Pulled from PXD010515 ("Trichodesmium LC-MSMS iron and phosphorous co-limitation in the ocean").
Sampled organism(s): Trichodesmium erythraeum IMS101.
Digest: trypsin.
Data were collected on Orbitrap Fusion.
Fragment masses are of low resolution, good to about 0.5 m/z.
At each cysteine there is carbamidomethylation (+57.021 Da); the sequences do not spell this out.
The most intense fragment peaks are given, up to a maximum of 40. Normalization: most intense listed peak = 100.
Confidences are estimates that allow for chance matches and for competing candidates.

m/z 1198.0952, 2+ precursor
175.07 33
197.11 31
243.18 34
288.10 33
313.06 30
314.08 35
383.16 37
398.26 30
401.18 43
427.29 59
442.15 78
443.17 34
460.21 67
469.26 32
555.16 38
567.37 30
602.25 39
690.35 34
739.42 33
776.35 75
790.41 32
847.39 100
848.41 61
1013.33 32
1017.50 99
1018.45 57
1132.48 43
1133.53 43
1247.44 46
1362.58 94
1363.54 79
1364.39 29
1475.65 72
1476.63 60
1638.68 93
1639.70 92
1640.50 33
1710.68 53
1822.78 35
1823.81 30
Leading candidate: TASAEILAYLDDDAVASSQWLR [very high, 99%]
Error: +2.3 ppm; Share of listed intensity explained: 69%; Backbone bonds with an ion: 13 of 21; Observed mass: 2394.176 Da
Fragment matches:
175.07 → y1
288.10 → y2
313.06 → b4-H2O
442.15 → b5-H2O
460.21 → b5
555.16 → b6-H2O
602.25 → y4
739.42 → b8-H2O
776.35 → y6
847.39 → y7
848.41 → y7 isotope
1017.50 → y9
1018.45 → y9 isotope
1132.48 → y10
1247.44 → y11
1362.58 → y12
1363.54 → y12 isotope
1475.65 → y13
1476.63 → y13 isotope
1638.68 → y14
1639.70 → y14 isotope
1822.78 → y16
1823.81 → y16 isotope